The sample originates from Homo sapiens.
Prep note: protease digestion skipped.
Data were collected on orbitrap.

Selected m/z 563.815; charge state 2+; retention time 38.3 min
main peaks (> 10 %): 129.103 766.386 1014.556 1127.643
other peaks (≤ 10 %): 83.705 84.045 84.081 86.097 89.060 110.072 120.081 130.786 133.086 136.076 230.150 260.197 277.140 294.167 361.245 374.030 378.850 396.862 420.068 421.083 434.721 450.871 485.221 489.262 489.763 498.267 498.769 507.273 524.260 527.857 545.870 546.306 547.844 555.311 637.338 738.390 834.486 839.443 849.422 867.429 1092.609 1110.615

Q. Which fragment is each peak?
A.
- y2, 260.197
- y3, 361.245
- b2, 294.167
- b4, 524.260
- b5, 637.338
- b6, 766.386
- b7, 867.429
- b8^2, 498.267
- b2-17, 277.140
- b7-18, 849.422
- b8-18^2, 489.262
- a6, 738.390
- a7, 839.443
- imm E-18, 84.045
- imm K-17, 84.081
- imm L/I, 86.097
- imm H, 110.072

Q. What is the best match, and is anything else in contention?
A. HRTELETKL (99%)

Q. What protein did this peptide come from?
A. Keratin, type II cytoskeletal 80 (KRT80, Q6KB66), residues 198 to 206.

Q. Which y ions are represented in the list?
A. y2 and y3.